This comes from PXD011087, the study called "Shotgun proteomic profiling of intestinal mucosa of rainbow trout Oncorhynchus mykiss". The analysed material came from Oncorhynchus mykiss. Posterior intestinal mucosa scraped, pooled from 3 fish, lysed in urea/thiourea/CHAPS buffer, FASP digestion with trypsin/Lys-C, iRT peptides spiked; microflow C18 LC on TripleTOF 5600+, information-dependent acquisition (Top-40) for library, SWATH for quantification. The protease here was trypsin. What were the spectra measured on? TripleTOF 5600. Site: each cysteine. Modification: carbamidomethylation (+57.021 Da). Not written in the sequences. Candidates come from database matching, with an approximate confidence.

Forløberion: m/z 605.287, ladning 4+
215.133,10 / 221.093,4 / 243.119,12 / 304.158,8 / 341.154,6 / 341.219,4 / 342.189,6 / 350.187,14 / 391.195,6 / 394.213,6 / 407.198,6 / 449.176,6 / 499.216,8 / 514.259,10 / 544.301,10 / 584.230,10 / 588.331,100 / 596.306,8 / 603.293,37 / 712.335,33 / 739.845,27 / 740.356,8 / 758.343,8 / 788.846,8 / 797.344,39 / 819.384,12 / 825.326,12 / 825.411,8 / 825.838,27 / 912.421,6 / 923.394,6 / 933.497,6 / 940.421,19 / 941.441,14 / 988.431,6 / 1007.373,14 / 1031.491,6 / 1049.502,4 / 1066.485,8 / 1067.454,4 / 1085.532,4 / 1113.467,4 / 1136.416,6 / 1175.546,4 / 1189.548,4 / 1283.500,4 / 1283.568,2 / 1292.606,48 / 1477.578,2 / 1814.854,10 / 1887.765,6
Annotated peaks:
y2 +ER: 304.158
y6: 819.384
y10²⁺: 603.293
y11 +S: 1292.606
y12²⁺ +W: 739.845
b6: 712.335
b7 +I: 825.411
b8 +D: 940.421
y8-NH3: 988.431
y13-NH3²⁺: 788.846
b8-NH3: 923.394
b11-NH3: 1283.568
int. PENQD: 584.230
Best hit: KPENQDIDWSSIEGETREER
Est. probability: 90%
Other possibilities: none
Modified residues: none | Molecular formula: C100H156N30O40 | Monoisotopic mass: 2417.1095 Da | Share of listed intensity explained: 35% | Bond coverage: 7 of 19 | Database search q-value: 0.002 | Order taken from the database: K1-D6, S11-G14, E15-E18, E19-R20